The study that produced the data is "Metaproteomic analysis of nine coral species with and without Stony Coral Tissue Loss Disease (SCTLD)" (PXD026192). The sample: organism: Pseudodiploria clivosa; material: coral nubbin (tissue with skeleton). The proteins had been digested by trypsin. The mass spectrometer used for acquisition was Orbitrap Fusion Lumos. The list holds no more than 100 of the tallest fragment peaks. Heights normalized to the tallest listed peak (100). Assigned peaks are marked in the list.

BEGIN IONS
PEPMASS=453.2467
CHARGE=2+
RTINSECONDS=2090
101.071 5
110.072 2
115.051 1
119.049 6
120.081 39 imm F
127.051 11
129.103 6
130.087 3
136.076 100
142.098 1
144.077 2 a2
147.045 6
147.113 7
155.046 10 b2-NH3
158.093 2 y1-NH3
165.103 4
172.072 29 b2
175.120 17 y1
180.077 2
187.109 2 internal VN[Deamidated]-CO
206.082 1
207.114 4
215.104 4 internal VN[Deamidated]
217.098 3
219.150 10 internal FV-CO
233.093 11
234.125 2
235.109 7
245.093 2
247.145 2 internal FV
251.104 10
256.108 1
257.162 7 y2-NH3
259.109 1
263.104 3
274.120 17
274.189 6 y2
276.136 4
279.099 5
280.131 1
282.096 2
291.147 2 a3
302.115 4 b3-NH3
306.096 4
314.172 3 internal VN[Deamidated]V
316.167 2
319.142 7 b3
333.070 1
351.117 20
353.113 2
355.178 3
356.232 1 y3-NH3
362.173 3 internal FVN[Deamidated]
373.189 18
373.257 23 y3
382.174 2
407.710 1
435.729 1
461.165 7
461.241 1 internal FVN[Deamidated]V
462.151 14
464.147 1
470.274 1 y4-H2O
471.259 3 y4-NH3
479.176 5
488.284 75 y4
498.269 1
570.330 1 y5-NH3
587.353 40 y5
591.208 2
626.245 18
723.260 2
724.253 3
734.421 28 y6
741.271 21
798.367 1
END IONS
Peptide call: GNFVN[Deamidated]VVR
Confidence: confident
Chemical formula: C40H64N12O12
Theoretical neutral mass: 904.4767 Da
Precursor mass error: +2.4 ppm
Share of listed intensity explained: 48%
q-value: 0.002
Observed mass: 904.479 Da
Order not shown by the fragments: G1-N2